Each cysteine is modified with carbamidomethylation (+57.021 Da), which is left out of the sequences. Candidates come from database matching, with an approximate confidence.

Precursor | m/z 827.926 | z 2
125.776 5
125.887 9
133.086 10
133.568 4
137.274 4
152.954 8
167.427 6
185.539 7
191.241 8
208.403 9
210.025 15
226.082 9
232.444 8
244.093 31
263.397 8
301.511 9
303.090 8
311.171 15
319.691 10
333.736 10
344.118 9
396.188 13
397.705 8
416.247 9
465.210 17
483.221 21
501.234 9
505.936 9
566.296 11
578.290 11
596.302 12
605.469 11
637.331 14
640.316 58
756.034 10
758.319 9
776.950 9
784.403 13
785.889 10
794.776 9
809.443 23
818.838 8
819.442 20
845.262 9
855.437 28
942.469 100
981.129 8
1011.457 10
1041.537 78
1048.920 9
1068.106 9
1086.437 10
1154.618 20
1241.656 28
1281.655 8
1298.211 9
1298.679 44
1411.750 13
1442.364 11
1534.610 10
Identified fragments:
m/z 566.296: y5
m/z 637.331: y6 +A
m/z 784.403: y7 +F
m/z 855.437: y8 +A
m/z 942.469: y9 +S
m/z 1041.537: y10 +V
m/z 1154.618: y11 +I
m/z 1241.656: y12 +S
m/z 1298.679: y13 +G
m/z 1411.750: y14 +I
m/z 244.093: b2 +EN
m/z 501.234: b5 +IGS
m/z 1281.655: y13-NH3
m/z 226.082: b2-H2O
m/z 396.188: b4-H2O
m/z 483.221: b5-H2O
m/z 596.302: b6-H2O
Proposed sequence: ENIGSIVSAFATNGFK
Posterior probability: 0.99
Cleavages seen: 10 of 15
Source protein: Conserved domain protein (cbdbA1021, A0A916KMN0)
Location: 40-55
Taxon: Dehalococcoides mccartyi

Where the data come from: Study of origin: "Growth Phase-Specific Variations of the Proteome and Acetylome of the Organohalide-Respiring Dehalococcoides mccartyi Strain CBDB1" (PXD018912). Sample source (organism): Dehalococcoides mccartyi CBDB1. Recorded for this sample: strain: CBDB1; material: cells; medium: carbonate-buffered synthetic medium with acetate, hydrogen and 1,2,3-trichlorobenzene. For digestion, trypsin was used.